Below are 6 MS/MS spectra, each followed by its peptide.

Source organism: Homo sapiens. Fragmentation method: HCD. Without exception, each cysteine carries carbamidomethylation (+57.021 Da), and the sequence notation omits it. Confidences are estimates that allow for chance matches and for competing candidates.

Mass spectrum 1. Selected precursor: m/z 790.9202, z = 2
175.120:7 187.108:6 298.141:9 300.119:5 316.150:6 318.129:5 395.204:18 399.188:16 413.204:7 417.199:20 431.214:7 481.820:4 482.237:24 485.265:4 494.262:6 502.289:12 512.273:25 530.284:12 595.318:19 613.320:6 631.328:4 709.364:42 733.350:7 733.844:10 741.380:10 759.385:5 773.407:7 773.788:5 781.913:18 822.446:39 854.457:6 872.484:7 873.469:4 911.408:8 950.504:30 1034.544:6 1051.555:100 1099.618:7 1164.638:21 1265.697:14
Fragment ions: 1051.555 -> y9; 709.364 -> y6; 822.446 -> y7; 950.504 -> y8; 512.273 -> b5-H2O; 482.237 -> y4; 1164.638 -> y10; 417.199 -> b4; 595.318 -> y5; 781.913 -> precursor-H2O++; 395.204 -> y3; 399.188 -> b4-H2O; 1265.697 -> y11; 530.284 -> b5; 502.289 -> a5; 741.380 -> y13++; 298.141 -> b3-H2O; 431.214 -> int. SETI; 872.484 -> b8; 175.120 -> y1; 613.320 -> b6-H2O; 187.108 -> b2; 854.457 -> b8-H2O; 316.150 -> b3; 759.385 -> b7; 300.119 -> int. SET-H2O; 318.129 -> int. SET; 631.328 -> b6
Sequence: VSETITQLNLSGYR
Confidence in the match: 99%
Formula: C68H113N19O24
Matched intensity: 87%
Source protein: S-phase kinase-associated protein 2 (SKP2, Q13309)
Residues: 281-294
Residues whose order the peaks leave open: G12-Y13

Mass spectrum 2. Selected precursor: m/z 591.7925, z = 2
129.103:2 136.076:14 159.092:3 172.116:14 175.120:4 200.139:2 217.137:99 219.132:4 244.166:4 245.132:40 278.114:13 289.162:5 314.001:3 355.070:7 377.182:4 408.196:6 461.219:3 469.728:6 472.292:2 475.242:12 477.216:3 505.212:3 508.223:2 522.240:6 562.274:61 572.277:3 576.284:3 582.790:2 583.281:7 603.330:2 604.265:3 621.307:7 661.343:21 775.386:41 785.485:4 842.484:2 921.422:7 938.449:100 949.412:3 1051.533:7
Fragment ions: 938.449 -> y7; 217.137 -> a2; 562.274 -> y4; 775.386 -> y6; 245.132 -> b2; 661.343 -> y5; 136.076 -> immonium Y; 278.114 -> int. YN; 475.242 -> y3; 1051.533 -> y8; 921.422 -> y7-NH3; 583.281 -> precursor-NH3++; 621.307 -> b5; 408.196 -> b3; 469.728 -> y7++; 522.240 -> b4; 289.162 -> y2; 377.182 -> int. YNV; 175.120 -> y1; 461.219 -> y7-NH3++; 505.212 -> b4-NH3; 159.092 -> immonium W; 582.790 -> precursor-H2O++
Sequence: MIYNVSWNR
Confidence in the match: 99%
Formula: C53H79N15O14S
Matched intensity: 88%
Source protein: Coronin-1C (CORO1C, Q9ULV4)
Residues: 176-184
Residues whose order the peaks leave open: none

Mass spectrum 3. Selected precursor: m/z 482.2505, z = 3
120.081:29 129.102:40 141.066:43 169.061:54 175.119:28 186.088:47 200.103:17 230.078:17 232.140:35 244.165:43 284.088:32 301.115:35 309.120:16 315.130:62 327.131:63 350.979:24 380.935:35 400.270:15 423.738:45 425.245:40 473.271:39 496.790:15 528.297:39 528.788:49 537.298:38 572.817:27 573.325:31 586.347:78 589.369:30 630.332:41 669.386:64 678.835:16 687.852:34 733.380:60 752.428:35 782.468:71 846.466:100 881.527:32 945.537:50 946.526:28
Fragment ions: 846.466 -> y6; 586.347 -> y4; 782.468 -> y6-CH4SO; 669.386 -> y5-CH4SO; 315.130 -> int. DAQ; 733.380 -> y5; 169.061 -> b2-NH3; 945.537 -> y7; 528.788 -> y8-NH3++; 186.088 -> b2; 423.738 -> y6++; 244.165 -> y2; 630.332 -> y10++; 129.102 -> y1-H2O; 473.271 -> y7++; 537.298 -> y8++; 301.115 -> b3; 284.088 -> b3-NH3; 572.817 -> y9++; 230.078 -> int. ND; 200.103 -> int. AQ; 678.835 -> y11-NH3++; 400.270 -> y3
Sequence: ANDAQVLM(+15.99)WRPK
Confidence in the match: 99%
Formula: C63H101N19O18S
Matched intensity: 65%
Residues whose order the peaks leave open: A1-N2, P11-K12

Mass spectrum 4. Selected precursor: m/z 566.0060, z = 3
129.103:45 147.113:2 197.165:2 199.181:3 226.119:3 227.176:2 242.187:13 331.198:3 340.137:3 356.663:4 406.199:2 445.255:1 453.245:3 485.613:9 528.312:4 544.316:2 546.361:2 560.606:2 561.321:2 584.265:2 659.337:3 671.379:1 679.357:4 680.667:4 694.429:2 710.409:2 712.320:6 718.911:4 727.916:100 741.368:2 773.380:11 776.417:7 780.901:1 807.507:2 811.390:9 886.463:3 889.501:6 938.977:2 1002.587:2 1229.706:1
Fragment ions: 727.916 -> y13++; 129.103 -> y1-H2O; 242.187 -> b2; 485.613 -> y13+++; 776.417 -> y7; 889.501 -> y8; 528.312 -> y14+++; 718.911 -> b13++; 453.245 -> int. PQNL; 331.198 -> y6++; 226.119 -> int. PQ; 199.181 -> int. LL-CO; 1002.587 -> y9; 147.113 -> y1; 546.361 -> y5; 807.507 -> b7; 694.429 -> b6; 227.176 -> int. LL; 1229.706 -> y11; 445.255 -> y8++
Sequence: LKPQNLLIDDKGTIK
Confidence in the match: 99%
Formula: C76H134N20O23
Matched intensity: 76%
Source protein: Cyclin-dependent kinase 1 (CDK1, P06493)
Residues: 129-143
Residues whose order the peaks leave open: P3-Q4, N5-L6, K11-T13

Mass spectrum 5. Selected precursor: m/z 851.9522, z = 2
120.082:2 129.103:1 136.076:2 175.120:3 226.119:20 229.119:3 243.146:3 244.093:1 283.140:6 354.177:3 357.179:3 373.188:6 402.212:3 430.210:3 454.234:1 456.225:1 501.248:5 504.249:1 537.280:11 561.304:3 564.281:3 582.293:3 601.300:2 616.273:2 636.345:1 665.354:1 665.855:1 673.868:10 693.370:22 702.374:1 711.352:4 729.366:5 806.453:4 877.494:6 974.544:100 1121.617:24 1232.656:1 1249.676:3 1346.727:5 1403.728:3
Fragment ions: 974.544 -> y10; 1121.617 -> y11; 693.370 -> y7; 226.119 -> int. PQ; 537.280 -> y5; 673.868 -> y13++; 283.140 -> int. GPQ; 373.188 -> int. PQF; 877.494 -> y9; 1346.727 -> y13; 729.366 -> b7; 711.352 -> b7-H2O; 806.453 -> y8; 582.293 -> b6; 354.177 -> int. AGPQ; 229.119 -> b2; 430.210 -> int. GPQF; 357.179 -> b4; 1249.676 -> y12; 561.304 -> y11++; 564.281 -> b6-H2O; 175.120 -> y1; 120.082 -> immonium F; 636.345 -> y6; 454.234 -> b5; 665.855 -> y13-NH3++ M+1; 244.093 -> int. DAG; 665.354 -> y13-NH3++; 702.374 -> y14++; 1232.656 -> y12-NH3
Sequence: LDAGPQFPAIGVGSFAR
Confidence in the match: 99%
Formula: C78H119N21O22
Matched intensity: 91%
Source protein: Zinc finger protein ZIC 2 (ZIC2, O95409)
Residues: 3-19
Residues whose order the peaks leave open: L1-D2, G13-A16

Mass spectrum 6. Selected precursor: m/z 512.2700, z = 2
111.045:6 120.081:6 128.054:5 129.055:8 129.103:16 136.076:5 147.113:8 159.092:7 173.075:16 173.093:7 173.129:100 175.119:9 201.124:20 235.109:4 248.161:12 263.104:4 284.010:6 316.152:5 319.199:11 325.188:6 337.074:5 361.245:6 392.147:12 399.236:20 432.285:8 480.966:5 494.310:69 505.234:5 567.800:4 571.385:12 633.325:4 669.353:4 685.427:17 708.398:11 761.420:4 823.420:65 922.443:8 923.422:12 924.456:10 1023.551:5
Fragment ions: 173.129 -> a2; 823.420 -> y7; 201.124 -> b2; 129.103 -> y1-H2O; 248.161 -> y2; 392.147 -> int. DFE; 319.199 -> y3; 708.398 -> y6; 432.285 -> y4; 147.113 -> y1; 173.093 -> int. AT; 120.081 -> immonium F; 505.234 -> int. DFEI; 316.152 -> b3; 235.109 -> int. DF-CO; 263.104 -> int. DF
Sequence: TVDFEIATK
Confidence in the match: 90%
Formula: C46H74N10O16
Matched intensity: 53%
Source protein: Cytoplasmic dynein 1 heavy chain 1 (DYNC1H1, Q14204)
Residues: 4621-4629
Residues whose order the peaks leave open: T1-V2, F4-E5